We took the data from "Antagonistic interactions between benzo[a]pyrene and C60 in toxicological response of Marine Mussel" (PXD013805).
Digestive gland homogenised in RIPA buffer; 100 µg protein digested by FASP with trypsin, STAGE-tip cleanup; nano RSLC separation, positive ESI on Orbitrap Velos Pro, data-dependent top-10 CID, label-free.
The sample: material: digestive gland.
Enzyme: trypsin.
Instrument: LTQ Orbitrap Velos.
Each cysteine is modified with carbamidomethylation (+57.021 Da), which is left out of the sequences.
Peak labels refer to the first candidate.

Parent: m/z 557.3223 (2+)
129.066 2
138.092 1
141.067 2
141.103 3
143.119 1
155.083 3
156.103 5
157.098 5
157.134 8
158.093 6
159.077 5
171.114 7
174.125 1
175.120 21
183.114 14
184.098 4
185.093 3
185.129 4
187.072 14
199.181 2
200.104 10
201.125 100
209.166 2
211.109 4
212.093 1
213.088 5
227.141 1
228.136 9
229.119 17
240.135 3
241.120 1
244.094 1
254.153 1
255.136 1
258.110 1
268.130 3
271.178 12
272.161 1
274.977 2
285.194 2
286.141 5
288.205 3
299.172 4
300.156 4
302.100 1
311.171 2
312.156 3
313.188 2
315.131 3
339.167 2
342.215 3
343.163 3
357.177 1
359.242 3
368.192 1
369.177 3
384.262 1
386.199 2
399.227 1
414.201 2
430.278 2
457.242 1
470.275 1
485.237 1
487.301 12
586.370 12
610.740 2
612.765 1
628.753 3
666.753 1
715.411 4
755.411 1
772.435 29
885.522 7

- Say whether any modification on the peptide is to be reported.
  None.

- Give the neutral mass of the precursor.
  1112.630 Da, i.e. (m/z − 1.00728) × 2.

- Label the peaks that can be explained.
  175.12 y1; 288.21 y2; 359.24 y3; 430.28 y4; 487.30 y5; 586.37 y6; 715.41 y7; 772.44 y8; 885.52 y9; 229.12 b2; 399.23 b4; 158.09 y1-NH3; 271.18 y2-NH3; 342.22 y3-NH3; 470.28 y5-NH3; 755.41 y8-NH3; 211.11 b2-H2O; 201.13 a2; 129.07 internal GA; 143.12 internal IG-CO; 157.10 internal VG; 157.13 internal AI-CO; 159.08 internal GE-CO; 171.11 internal IG; 185.13 internal AI; 187.07 internal GE; 200.10 internal GAA; 228.14 internal VGA; 268.13 internal GEV-H2O; 286.14 internal GEV; 299.17 internal VGAA; 300.16 internal IGE; 313.19 internal GAAI; 343.16 internal GEVG; 357.18 internal EVGA

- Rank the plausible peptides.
  DLIGEVGAAIR (99%)

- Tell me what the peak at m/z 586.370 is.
  The peak at m/z 586.370 is assigned to y6, which represents the last 6 residues (VGAAIR), charge 1+.

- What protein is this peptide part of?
  alpha-L-fucosidase (MGAL_10B036949, A0A8B6BNG6), residues 145 to 155.

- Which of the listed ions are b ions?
  b2 and b4.